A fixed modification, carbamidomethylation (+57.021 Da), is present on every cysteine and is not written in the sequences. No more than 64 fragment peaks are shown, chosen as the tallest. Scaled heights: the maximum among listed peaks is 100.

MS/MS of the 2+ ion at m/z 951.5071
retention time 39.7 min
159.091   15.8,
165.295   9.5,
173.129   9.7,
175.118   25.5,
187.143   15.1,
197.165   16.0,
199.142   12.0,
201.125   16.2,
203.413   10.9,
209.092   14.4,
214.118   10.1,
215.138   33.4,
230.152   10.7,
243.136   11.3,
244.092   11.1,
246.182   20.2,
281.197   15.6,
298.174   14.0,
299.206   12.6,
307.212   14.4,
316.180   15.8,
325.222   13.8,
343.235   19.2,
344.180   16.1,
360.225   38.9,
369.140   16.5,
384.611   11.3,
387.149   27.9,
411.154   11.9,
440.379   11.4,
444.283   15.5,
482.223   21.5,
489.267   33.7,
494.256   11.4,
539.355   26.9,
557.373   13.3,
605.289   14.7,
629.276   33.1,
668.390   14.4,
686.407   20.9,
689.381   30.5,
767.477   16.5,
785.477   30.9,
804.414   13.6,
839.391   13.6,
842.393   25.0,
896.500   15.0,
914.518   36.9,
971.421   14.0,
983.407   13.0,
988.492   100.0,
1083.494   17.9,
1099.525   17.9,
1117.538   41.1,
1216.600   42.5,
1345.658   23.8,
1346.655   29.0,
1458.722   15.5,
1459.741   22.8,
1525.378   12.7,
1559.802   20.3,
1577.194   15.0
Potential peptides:
1. KTITLEVEPSDSIENVK (99%)
PTMs: none
Formula: C82H140N20O31
Precursor error: +0.2 ppm
Intensity explained: 67%
Bond coverage: 12 of 16
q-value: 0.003
Termini: one end was not made by the enzyme
Assigned peaks:
* 173.13 = SI-CO internal
* 187.14 = TI-CO internal
* 201.13 = SI internal
* 214.12 = NV internal
* 215.14 = TI internal
* 230.15 = b2
* 243.14 = LE internal
* 244.09 = EN internal
* 246.18 = y2
* 325.22 = b3-H2O
* 343.24 = b3
* 344.18 = TLE internal
* 360.23 = y3
* 387.15 = PSDS internal
* 444.28 = b4
* 489.27 = y4
* 539.36 = b5-H2O
* 557.37 = b5
* 629.28 = PSDSIE internal
* 668.39 = b6-H2O
* 686.41 = b6
* 689.38 = y6
* 767.48 = b7-H2O
* 785.48 = b7
* 804.41 = y7
* 896.50 = b8-H2O
* 914.52 = b8
* 988.49 = y9
* 1099.53 = y10-H2O
* 1117.54 = y10
* 1216.60 = y11
* 1345.66 = y12
* 1346.66 = y12 13C
* 1458.72 = y13
* 1559.80 = y14

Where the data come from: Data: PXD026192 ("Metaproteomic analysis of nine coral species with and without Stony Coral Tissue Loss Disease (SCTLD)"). Sample details: organism: Dichocoenia stokesii; material: coral nubbin (tissue with skeleton). Proteolytic enzyme: trypsin. The mass spectrometer used for acquisition was Orbitrap Fusion Lumos.